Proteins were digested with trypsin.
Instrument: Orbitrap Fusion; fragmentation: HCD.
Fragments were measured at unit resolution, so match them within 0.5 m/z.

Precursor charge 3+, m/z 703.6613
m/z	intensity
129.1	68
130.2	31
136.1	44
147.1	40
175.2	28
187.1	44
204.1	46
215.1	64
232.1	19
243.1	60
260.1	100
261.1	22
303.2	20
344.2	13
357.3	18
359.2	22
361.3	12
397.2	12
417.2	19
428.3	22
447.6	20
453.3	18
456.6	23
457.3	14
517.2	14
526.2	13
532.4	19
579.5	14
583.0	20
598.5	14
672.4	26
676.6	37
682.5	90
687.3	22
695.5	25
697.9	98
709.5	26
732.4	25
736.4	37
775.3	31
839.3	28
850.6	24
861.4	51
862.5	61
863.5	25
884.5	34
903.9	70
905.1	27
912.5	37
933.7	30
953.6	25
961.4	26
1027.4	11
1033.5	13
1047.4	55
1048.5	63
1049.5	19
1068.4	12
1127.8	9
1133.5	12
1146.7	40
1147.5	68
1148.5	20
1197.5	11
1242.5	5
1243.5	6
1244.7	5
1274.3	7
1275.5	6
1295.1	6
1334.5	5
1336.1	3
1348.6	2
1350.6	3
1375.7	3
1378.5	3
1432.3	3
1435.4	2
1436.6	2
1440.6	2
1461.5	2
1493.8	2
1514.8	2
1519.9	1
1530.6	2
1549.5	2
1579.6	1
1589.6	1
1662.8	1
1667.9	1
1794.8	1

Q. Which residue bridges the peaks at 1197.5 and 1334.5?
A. Difference 137.0, in line with histidine (H) (residue mass 137.1).

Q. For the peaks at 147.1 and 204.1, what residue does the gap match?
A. Here the gap is 57.0, a match for glycine (G) with its residue mass of 57.0.

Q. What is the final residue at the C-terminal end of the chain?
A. The residue is lysine (K).

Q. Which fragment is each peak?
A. y1 (147.1); y2 (204.1); y3 (303.2); y8 (912.5); y8^2 (456.6); y9 (1027.4); y11 (1242.5); y12^2 (687.3); b6 (736.4); b10 (1197.5); b11 (1334.5); b13^3 (517.2); b16^2 (953.6); y1-18 (129.1); y2-17 (187.1); b12-18^2 (709.5); y7 or b13^2 (775.3); b14^2 or a7 (839.3); parent-18^3 (697.9)

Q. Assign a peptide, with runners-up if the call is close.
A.
1) M(+15.99)RFGIDMNTDHTLEEVGK (prob. 85%)
2) MRFGIDM(+15.99)NTDHTLEEVGK (prob. 10%)
The doubt is over which residue is modified.